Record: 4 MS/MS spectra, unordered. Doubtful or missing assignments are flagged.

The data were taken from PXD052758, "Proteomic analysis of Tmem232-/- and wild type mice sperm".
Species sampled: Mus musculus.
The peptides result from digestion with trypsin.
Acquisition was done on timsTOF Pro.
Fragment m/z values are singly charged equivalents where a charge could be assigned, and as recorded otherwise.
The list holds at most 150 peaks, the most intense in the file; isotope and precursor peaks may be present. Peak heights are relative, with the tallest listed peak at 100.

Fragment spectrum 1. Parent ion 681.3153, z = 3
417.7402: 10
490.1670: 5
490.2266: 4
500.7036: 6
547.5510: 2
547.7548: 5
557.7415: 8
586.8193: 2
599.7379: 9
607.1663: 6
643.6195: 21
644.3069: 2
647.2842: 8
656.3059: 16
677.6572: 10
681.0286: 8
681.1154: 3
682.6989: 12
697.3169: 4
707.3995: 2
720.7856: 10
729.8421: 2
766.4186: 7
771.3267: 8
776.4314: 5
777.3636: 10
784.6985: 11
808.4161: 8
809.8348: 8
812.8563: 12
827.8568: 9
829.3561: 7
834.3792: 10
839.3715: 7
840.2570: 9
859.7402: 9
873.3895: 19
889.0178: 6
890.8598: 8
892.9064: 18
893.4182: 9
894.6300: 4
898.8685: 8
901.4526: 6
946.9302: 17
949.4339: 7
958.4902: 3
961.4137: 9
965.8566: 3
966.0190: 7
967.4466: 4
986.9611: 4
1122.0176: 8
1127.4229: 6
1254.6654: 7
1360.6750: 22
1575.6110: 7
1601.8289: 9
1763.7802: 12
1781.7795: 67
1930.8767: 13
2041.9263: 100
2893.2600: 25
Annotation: no assignments
Peptide matches: unassigned

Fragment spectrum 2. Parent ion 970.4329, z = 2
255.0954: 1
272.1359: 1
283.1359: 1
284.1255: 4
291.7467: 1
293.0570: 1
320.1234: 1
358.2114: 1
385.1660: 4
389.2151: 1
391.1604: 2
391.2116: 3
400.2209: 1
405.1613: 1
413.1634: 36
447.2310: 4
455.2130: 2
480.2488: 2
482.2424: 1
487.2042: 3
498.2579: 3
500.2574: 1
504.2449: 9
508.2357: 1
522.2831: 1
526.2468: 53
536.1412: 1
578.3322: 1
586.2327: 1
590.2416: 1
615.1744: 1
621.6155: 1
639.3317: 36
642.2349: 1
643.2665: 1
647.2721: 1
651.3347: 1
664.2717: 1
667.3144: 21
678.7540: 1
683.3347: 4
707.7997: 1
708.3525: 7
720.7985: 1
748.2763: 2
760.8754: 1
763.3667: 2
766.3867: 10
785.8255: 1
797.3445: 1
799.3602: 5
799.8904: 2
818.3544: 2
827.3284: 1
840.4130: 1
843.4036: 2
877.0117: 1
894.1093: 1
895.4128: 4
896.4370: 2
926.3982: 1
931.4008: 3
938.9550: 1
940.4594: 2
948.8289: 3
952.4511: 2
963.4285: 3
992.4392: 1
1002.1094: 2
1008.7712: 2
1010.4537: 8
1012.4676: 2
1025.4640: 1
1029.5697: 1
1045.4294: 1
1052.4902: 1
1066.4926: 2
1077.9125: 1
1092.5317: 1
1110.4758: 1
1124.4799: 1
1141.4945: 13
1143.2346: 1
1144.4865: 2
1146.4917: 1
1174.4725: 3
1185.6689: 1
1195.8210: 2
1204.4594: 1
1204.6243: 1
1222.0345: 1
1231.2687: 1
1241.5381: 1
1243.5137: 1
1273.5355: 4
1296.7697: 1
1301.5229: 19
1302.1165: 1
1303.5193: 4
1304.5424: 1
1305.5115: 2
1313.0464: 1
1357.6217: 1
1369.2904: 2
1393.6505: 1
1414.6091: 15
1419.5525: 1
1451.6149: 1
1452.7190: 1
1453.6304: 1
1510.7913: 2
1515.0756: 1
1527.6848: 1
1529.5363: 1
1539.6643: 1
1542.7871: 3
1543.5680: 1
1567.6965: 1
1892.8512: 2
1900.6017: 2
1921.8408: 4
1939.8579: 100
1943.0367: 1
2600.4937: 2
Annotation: no assignments
Peptide matches: no peptide assigned

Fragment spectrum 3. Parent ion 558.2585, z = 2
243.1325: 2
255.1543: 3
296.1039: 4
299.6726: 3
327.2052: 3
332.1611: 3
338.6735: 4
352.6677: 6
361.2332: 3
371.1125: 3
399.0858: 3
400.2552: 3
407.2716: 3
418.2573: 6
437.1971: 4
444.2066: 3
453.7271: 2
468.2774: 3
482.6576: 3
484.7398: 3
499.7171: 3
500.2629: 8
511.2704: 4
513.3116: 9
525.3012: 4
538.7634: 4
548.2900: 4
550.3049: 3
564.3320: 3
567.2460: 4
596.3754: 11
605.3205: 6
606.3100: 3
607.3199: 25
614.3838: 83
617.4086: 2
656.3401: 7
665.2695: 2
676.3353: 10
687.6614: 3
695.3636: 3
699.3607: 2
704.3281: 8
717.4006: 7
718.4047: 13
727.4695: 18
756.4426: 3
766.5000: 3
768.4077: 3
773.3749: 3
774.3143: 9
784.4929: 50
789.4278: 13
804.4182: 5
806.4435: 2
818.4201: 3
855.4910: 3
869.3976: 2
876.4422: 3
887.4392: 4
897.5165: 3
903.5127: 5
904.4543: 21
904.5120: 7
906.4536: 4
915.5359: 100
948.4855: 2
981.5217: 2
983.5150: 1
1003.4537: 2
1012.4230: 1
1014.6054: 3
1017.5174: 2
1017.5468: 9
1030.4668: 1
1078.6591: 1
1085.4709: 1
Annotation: no assignments
Peptide matches: no confident match

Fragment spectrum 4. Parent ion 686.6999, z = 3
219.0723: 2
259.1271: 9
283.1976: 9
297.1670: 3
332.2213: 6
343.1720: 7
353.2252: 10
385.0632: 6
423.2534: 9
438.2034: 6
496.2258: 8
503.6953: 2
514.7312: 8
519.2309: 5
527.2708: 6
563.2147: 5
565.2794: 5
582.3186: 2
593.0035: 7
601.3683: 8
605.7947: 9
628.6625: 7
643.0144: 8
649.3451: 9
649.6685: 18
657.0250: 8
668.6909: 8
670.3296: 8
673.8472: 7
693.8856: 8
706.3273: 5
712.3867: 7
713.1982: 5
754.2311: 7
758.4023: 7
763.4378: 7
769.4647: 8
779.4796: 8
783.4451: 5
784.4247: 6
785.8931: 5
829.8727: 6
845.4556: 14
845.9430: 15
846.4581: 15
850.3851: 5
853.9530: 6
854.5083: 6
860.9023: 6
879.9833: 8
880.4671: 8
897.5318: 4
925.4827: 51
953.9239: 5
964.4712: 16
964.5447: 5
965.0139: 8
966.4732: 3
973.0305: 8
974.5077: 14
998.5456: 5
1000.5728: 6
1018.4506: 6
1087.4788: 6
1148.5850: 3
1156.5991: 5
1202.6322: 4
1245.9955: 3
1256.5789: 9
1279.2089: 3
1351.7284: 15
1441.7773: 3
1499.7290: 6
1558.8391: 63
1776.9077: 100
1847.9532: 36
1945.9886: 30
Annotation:
y11^2+	693.8856
y6-18	783.4451
y6-17	784.4247
y14^2+	845.4556
y7-17	897.5318
y8-17	998.5456
y13	1558.8391
y15	1776.9077
y16	1847.9532
Peptide matches: {"IPASMTAEELTLEILDRR": 0.65}